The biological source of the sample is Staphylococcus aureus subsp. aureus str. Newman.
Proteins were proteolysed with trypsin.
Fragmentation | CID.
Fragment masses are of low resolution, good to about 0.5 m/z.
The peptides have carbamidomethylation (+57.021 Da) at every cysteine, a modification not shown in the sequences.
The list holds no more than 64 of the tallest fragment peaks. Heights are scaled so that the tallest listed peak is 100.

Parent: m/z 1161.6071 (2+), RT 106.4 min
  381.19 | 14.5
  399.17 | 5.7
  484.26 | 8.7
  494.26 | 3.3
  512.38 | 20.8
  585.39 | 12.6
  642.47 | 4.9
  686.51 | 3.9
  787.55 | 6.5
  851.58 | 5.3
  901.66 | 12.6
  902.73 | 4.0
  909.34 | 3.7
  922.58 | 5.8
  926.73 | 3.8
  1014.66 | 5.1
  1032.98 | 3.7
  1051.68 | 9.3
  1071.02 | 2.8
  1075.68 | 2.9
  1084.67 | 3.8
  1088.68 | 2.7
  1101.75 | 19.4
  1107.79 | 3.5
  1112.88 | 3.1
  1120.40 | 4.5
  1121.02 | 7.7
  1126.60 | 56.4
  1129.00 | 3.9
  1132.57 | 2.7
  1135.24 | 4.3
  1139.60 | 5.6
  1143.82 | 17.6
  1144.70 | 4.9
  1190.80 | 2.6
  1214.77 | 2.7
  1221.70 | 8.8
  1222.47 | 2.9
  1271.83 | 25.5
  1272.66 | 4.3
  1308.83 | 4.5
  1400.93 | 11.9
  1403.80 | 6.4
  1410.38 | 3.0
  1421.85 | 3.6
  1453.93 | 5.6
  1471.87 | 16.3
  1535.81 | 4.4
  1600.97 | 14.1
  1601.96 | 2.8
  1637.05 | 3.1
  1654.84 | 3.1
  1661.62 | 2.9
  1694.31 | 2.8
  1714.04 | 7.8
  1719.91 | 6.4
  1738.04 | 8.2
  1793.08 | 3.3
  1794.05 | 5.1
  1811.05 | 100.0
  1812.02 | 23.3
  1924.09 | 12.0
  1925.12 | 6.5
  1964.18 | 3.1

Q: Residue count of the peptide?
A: 21 residues.

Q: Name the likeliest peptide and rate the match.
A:
1) HFNIPIEAEGLSINTTPEAIR (0.99)

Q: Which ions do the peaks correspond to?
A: 585.39 y5, 686.51 y6, 787.55 y7, 901.66 y8, 1014.66 y9, 1101.75 y10, 1214.77 y11, 1271.83 y12, 1400.93 y13, 1471.87 y14, 1600.97 y15, 1714.04 y16, 1811.05 y17, 1924.09 y18, 399.17 b3, 512.38 b4, 851.58 b7, 922.58 b8, 1051.68 b9, 1221.70 b11, 1308.83 b12, 1421.85 b13, 1535.81 b14, 1637.05 b15, 1738.04 b16, 1964.18 b18, 1084.67 y10-NH3, 1453.93 y14-H2O, 1793.08 y17-H2O, 1794.05 y17-NH3, 381.19 b3-H2O, 494.26 b4-H2O, 1403.80 b13-H2O, 1719.91 b16-H2O, 484.26 a4, 902.73 y8 isotope, 1272.66 y12 isotope, 1601.96 y15 isotope, 1812.02 y17 isotope, 1925.12 y18 isotope

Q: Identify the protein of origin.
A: 3-phosphoshikimate 1-carboxyvinyltransferase (aroA, A6QH15), residues 203 to 223.